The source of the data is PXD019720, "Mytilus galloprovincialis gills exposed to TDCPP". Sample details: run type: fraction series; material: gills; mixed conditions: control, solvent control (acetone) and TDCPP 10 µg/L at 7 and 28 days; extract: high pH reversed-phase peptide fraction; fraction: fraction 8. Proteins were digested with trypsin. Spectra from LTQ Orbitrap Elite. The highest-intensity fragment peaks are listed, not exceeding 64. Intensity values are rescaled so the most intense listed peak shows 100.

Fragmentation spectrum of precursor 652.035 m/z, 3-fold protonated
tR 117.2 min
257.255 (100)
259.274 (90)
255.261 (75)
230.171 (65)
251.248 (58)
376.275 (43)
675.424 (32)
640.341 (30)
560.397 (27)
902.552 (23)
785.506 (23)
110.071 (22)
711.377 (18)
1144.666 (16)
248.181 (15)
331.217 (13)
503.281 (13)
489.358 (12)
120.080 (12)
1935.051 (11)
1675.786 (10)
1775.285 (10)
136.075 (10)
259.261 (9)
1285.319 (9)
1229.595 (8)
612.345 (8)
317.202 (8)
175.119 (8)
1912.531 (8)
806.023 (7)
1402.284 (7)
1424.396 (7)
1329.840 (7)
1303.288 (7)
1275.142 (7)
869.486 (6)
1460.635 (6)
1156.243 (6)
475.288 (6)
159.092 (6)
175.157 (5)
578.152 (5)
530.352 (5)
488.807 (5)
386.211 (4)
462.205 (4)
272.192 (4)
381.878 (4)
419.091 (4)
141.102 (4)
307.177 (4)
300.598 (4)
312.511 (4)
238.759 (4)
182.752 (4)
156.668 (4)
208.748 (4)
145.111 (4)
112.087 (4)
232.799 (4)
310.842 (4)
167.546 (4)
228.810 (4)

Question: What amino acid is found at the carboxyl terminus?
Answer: The residue is lysine (K).

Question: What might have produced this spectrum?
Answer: [+229.1629]-SWHAQNVNIDALK[+229.1629], secure

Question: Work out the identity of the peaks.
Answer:
110.071 imm(H)
159.092 imm(W)
230.171 intact tag
272.192 y3-NH3^2+
317.202 b1
376.275 y1
475.288 a2
489.358 y2
503.281 b2
560.397 y3
612.345 a3
640.341 b3
675.424 y4
711.377 b4
902.552 y6

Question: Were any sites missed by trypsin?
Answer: None were missed.

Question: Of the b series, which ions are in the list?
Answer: b1, b2, b3 and b4.

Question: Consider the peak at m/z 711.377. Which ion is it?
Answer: m/z 711.377 corresponds to b4, i.e. the first 4 residues (SWHA), charge 1+.

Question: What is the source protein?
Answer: Glutamate carboxypeptidase 2 (MGAL_10B071643, A0A8B6F005), residues 666 to 678.